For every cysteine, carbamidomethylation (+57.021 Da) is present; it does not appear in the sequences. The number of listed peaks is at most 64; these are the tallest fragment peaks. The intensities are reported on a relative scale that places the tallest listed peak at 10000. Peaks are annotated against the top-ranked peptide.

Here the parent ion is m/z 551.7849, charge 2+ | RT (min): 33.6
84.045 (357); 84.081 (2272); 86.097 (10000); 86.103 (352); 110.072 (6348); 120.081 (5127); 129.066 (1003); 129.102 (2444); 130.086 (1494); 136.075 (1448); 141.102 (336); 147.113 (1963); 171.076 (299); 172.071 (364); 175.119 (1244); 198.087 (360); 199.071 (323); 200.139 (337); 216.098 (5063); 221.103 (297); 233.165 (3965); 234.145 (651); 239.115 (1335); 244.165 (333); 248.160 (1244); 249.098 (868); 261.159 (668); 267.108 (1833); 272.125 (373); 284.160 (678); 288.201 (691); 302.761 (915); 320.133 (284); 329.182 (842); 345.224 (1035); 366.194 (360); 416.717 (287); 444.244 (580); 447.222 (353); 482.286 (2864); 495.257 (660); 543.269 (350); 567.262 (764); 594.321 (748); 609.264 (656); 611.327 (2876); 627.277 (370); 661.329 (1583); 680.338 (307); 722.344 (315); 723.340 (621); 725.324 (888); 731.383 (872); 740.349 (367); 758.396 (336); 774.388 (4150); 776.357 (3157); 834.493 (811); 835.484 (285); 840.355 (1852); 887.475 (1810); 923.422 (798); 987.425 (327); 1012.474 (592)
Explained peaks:
84.045  Imm-E-H2O
86.097  Imm-L/I
110.072  Imm-H
136.075  Imm-Y
175.119  y1
198.087  b2-H2O
199.071  b2-NH3
216.098  b2
239.115  int(EH-CO)
249.098  int(EH-H2O)
267.108  int(EH)
288.201  y2
329.182  b3
345.224  y3
444.244  y7 2+
482.286  y4
543.269  p-NH3 2+
611.327  y5
774.388  y6
887.475  y7
Leading candidate: TNLYEHGIR
Confidence: 99%
Chemical formula: C48H75N15O15; Error: -1.3 ppm; Share of listed intensity explained: 51%; Cleavages seen: 7 of 8; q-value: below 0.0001; Source protein: N-sulfoglucosamine sulfohydrolase (Sgsh, Q9VE24); Residues: 286-294; Measured neutral mass: 1101.555 Da; Residues whose order the peaks leave open: T1-N2

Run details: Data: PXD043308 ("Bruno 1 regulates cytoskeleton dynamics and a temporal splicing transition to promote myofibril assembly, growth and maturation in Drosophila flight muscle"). Source species: Drosophila melanogaster. Experimental condition: material: flight muscle. The protein sample was treated with trypsin for digestion. Measured on Q Exactive HF (HCD).